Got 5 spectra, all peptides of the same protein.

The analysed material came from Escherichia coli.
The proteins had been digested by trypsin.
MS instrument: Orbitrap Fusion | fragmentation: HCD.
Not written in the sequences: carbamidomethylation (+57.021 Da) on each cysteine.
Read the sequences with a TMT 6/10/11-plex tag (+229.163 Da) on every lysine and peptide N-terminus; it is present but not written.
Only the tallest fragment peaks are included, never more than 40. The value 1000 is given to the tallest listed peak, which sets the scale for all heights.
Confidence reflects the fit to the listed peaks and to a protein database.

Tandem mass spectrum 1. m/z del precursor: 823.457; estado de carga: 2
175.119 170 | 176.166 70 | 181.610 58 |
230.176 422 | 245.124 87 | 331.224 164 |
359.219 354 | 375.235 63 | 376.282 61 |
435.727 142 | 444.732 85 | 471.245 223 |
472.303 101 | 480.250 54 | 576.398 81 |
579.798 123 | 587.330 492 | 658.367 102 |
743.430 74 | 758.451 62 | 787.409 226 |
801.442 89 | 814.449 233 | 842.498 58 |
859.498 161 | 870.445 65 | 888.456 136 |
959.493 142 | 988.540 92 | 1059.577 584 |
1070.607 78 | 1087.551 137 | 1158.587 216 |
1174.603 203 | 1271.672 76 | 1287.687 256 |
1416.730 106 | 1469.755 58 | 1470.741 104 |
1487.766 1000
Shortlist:
- ELDAETAQAIISR (0.99)
Matched peaks: y1 175.119, y2-NH3 245.124, a1 331.224, b1 359.219, y3 375.235, b2 472.303, b3 587.330, b4 658.367, y7 758.451, b5 787.409, parent-H2O++ 814.449, y8 859.498, b6-H2O 870.445, b6 888.456, b7 959.493, y9 988.540, y10 1059.577, b8 1087.551, b9 1158.587, y11 1174.603, b10 1271.672, y12 1287.687

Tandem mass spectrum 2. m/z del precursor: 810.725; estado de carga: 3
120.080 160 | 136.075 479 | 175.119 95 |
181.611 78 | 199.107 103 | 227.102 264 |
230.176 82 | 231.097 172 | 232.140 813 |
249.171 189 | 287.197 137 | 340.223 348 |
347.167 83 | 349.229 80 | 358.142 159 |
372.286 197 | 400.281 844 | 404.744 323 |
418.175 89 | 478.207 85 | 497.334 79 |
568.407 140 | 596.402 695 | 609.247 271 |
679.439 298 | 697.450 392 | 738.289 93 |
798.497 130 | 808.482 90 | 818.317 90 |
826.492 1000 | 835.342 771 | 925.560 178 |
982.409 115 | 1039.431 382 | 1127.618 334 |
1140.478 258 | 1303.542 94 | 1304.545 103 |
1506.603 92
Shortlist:
- GLPVTEVSDYTGFPEMMDGR (0.99)
Matched peaks: imm F 120.080, imm Y 136.075, y1 175.119, PE-CO internal 199.107, PE internal 227.102, y4-NH3++ 231.097, y2 232.140, y3 347.167, PEM internal 358.142, y7++ 418.175, y4 478.207, b4 596.402, y5 609.247, b5-H2O 679.439, b5 697.450, y6 738.289, b6-H2O 808.482, y7-NH3 818.317, b6 826.492, y7 835.342, b7 925.560, y8 982.409, y9 1039.431, b9 1127.618, y10 1140.478, y11 1303.542, y11 isotope 1304.545

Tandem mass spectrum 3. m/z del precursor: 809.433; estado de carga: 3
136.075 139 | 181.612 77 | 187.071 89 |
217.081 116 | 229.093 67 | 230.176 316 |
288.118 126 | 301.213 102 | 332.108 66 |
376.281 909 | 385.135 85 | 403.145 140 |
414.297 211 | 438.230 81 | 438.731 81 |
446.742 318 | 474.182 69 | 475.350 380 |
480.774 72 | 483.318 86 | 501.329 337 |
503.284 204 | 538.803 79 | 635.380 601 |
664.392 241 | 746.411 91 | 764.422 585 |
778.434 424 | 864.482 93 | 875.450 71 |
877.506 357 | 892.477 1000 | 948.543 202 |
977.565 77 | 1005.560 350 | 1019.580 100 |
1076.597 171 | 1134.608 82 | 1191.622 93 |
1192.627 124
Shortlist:
- ALSYNNIADTDAALECVK (0.99)
Matched peaks: imm Y 136.075, AD internal 187.071, DT internal 217.081, NN internal 229.093, ADT internal 288.118, b1 301.213, DTD internal 332.108, y1 376.281, ADTD internal 403.145, b2 414.297, y2 475.350, b3-H2O 483.318, b3 501.329, y3 635.380, b4 664.392, y4-H2O 746.411, y4 764.422, b5 778.434, a6 864.482, b6-NH3 875.450, y5 877.506, b6 892.477, y6 948.543, a7 977.565, b7 1005.560, y7 1019.580, b8 1076.597, y8 1134.608, b9 1191.622, b9 isotope 1192.627

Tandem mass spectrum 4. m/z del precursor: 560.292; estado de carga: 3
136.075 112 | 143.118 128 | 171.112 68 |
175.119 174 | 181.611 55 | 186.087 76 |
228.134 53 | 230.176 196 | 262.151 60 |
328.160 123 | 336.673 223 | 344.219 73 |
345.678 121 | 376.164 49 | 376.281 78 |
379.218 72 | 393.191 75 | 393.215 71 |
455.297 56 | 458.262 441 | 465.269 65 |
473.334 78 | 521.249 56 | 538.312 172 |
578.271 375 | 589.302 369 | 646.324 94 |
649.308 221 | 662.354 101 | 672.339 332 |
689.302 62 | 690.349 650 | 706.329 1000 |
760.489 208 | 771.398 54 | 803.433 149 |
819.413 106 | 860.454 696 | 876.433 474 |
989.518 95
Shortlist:
- NNMTIGIGAGQMSR (0.99)
Matched peaks: IG-CO internal 143.118, IG internal 171.112, y1 175.119, GQ internal 186.087, GIG internal 228.134, y2 262.151, y3-NH3 376.164, y3 393.191, y4 521.249, y5 578.271, b3 589.302, y6 649.308, b4-H2O 672.339, y7-NH3 689.302, b4 690.349, y7 706.329, b5 803.433, y8 819.413, b6 860.454, y9 876.433, y10 989.518

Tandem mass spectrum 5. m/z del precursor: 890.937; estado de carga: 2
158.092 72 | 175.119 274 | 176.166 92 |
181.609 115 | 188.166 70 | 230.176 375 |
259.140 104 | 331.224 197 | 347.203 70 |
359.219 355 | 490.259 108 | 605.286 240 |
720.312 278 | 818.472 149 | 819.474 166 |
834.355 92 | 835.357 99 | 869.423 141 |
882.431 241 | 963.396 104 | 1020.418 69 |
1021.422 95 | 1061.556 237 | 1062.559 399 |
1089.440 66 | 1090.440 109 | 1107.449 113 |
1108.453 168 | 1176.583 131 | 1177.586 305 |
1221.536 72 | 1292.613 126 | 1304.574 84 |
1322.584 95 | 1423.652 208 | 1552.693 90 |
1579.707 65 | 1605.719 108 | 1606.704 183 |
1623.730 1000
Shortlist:
- EMDDNEGSLTLATR (0.99)
Matched peaks: y1-NH3 158.092, y1 175.119, y2-NH3 259.140, a1 331.224, y3 347.203, b1 359.219, b2 490.259, b3 605.286, b4 720.312, y8 818.472, b5 834.355, b5 isotope 835.357, parent-NH3++ 882.431, b6 963.396, b7 1020.418, y10 1061.556, b8-H2O 1089.440, b8-NH3 1090.440, b8 1107.449, y11 1176.583, b10-NH3 1304.574

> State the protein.
Bifunctional purine biosynthesis protein PurH (purH, Q8X611).

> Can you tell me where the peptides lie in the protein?
GLPVTEVSDYTGFPEMMDGR (48-67), EMDDNEGSLTLATR (159-172), ALSYNNIADTDAALECVK (259-276), ELDAETAQAIISR (325-337), NNMTIGIGAGQMSR (437-450).

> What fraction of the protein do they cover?
Covered: 79 of 529 residues = 15%.